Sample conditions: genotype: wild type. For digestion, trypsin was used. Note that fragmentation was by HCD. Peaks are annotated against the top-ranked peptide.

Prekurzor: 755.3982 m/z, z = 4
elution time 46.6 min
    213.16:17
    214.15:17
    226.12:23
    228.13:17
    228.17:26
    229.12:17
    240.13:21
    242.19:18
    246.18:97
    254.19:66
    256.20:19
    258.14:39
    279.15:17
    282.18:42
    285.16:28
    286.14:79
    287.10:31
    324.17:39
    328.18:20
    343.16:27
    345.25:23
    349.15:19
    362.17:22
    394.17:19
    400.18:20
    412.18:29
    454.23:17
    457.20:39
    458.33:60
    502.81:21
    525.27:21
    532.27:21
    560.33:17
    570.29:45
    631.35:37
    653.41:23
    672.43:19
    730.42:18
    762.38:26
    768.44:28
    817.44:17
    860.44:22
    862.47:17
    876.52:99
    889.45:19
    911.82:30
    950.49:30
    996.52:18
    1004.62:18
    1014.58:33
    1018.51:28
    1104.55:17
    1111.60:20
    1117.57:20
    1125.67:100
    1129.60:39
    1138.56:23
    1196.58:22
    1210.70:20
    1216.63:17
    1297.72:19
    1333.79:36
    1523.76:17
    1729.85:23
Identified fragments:
- y2 +VK, 246.18
- y3 +V, 345.25
- y4 +L, 458.33
- y6 +VD, 672.43
- y8 +GF, 876.52
- y9 +K, 1004.62
- y9++, 502.81
- y10++ +D, 560.33
- y14, 1523.76
- y14++, 762.38
- y16++ +PV, 860.44
- y25+++, 911.82
- b2 +[Carbamidomethyl]-ID, 286.14
- b3 +G, 343.16
- b4 +N, 457.20
- b5 +L, 570.29
- b17++, 950.49
- y2-H2O, 228.17
- y22-NH3++, 1216.63
- a2, 258.14
- internal GNL, 285.16
- internal DGN, 287.10
- internal VDL, 328.18
- internal PYT, 362.17
Rank 1: [Carbamidomethyl]-IDGNLVIRPYTPVSSDDDKGFVDLVVK
Probability correct: 75%